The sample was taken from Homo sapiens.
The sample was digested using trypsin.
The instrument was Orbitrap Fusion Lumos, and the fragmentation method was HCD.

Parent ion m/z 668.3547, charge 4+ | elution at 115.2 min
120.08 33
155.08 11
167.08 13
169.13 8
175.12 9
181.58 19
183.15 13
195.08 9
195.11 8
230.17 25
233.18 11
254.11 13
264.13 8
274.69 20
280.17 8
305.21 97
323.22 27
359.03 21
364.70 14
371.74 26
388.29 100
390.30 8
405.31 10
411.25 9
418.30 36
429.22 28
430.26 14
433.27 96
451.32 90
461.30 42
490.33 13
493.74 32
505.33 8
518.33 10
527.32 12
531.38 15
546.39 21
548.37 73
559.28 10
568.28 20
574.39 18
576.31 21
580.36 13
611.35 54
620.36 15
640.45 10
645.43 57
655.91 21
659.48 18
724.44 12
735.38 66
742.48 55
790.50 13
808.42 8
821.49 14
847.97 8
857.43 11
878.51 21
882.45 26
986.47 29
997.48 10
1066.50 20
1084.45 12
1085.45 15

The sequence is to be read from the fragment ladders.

Precursor (4+) at m/z 668.3547: neutral mass 2669.390 Da.

y ions read from the C-terminal end; the starting point is water plus a proton (19.018):
y1 451.32: +432.30 = K(+304.21)
y2 611.35: +160.03 = C(+57.02)
y3 724.44: +113.09 = L/I
y4 821.49: +97.05 = P
y5 878.51: +57.02 = G
The last y ion falls 1791.89 short of MH+, which corresponds to unidentified residues

The b-ion series, read from the N-terminus, with a start of 1.007 (one proton):
b1 418.30: +417.29 = L/I with the terminal +304.21
b2 505.33: +87.03 = S
b3 620.36: +115.03 = D
b4 735.38: +115.02 = D
b5 882.45: +147.07 = F
b6 997.48: +115.03 = D

From b 997.48, y 878.51 and the neutral mass: 795.41 = unidentified residues

So far the sequence reads [TMTpro]-LSDDFD<gap 795.41>GPLC[Carbamidomethyl]K[TMTpro], with masses in place of the unread parts. Each L may be isoleucine.

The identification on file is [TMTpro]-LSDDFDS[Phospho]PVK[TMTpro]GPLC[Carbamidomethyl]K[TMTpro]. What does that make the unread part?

795.41 Da is S[Phospho]PVK[TMTpro], whose residues add up to 795.422.
The whole peptide comes to 2669.396 Da, against 2669.390 measured.

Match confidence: 99%
Interpreted peaks: whole tag (305.21); y1 (451.32); b4 (735.38); y2 (611.35); b1 (418.30); Imm-F (120.08); b5 (882.45); y6 2+ (655.91); y5 (878.51); b7-H3PO4 (1066.50); b3 (620.36); y4 (821.49); y3 (724.44); b6 (997.48); y4 2+ (411.25); b2 (505.33); b10-H3PO4 2+ (847.97); a1 (390.30)